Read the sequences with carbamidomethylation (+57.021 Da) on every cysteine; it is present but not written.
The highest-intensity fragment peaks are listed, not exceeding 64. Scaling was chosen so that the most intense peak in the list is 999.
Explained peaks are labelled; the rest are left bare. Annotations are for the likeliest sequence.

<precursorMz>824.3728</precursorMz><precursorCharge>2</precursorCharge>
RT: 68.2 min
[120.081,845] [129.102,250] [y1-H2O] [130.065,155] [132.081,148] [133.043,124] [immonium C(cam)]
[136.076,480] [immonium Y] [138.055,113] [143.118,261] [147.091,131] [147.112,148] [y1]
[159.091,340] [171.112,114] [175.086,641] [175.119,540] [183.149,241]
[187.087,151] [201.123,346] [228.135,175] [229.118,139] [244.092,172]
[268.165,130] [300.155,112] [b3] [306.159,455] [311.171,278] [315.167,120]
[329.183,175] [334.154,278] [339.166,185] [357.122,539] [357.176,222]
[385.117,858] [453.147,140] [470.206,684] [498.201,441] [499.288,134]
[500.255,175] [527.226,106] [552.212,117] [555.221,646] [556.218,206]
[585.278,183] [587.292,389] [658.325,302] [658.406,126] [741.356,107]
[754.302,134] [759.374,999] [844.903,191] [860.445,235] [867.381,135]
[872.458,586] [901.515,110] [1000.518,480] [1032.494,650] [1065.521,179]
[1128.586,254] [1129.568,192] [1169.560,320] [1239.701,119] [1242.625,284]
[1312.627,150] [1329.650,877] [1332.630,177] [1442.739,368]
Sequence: ADIYCEVCEYVVK
Certainty: 60%
Precursor neutral mass: 1646.731 Da

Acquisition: Sample species: Ovis aries. Recorded for this sample: strain: hair sheep. The protease used was trypsin. Source instrument: Q Exactive Plus.